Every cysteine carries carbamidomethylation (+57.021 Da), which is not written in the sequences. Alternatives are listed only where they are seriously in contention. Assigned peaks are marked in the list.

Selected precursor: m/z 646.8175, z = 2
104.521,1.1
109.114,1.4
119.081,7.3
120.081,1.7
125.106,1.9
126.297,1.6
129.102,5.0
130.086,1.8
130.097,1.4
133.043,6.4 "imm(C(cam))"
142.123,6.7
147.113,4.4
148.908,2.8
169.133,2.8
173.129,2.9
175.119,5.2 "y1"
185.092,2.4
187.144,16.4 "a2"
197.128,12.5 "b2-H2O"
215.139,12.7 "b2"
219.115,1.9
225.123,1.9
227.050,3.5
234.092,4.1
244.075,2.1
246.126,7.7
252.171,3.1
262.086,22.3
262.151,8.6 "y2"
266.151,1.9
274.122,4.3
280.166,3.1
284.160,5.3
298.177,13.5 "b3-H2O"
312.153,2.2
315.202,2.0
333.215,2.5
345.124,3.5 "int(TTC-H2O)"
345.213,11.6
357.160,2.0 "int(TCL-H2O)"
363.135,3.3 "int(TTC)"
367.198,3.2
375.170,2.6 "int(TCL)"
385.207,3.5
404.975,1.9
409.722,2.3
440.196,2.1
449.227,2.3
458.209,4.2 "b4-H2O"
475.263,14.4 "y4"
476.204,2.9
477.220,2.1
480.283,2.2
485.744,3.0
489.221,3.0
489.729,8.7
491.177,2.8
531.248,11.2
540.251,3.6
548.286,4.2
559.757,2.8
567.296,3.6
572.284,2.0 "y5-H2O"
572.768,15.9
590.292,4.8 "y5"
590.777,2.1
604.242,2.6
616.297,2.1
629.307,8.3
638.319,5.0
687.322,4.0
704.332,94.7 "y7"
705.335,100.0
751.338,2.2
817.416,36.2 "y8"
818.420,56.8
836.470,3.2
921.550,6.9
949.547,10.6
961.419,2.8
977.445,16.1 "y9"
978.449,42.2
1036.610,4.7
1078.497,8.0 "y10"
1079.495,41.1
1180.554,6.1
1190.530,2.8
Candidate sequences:
#1 LTTCLGGDNVSR (near certain, 99%)
Intensity explained: 34%
Bond coverage: 8 of 11
Source protein: DUF7781 domain-containing protein (KIW84_040646, A0A9D5AQ22)
Residues: 113-124
Taxon: Pisum sativum
Neutral mass: 1291.620 Da

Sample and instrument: Species of origin: Lathyrus oleraceus. Conditions of this sample: material: chloroplast membrane fraction; extract: sucrose gradient membrane fraction, in-gel tryptic digest. For digestion, trypsin was used. Measured on Orbitrap Eclipse.